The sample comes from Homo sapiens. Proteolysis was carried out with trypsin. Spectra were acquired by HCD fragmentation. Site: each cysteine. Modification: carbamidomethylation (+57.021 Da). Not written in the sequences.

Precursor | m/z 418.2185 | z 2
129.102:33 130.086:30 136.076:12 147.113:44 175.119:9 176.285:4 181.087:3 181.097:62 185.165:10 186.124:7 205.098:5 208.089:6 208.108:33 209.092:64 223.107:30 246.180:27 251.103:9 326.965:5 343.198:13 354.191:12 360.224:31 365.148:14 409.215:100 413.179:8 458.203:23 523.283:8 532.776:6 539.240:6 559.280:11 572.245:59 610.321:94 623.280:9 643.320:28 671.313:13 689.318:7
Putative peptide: QPSYNVK
Confidence: 0.99
Calculated mass: 834.4236 Da | Precursor error: -1.3 ppm | Protein match: DDB1- and CUL4-associated factor 12 (DCAF12, Q5T6F0) | Location: 326-332 | Measured neutral mass: 834.422 Da
Peak annotations:
  409.215 precursor-H2O^2
  610.321 y5
  209.092 b2-NH3
  572.245 b5-H2O
  147.113 y1
  208.108 b2-H2O
  129.102 y1-H2O
  360.224 y3
  223.107 internal-SY-CO
  130.086 y1-NH3
  246.180 y2
  458.203 b4-H2O
  365.148 internal-SYN
  671.313 b6-H2O
  343.198 y3-NH3
  136.076 imm. Y
  354.191 y6^2
  251.103 internal-SY
  523.283 y4
  689.318 b6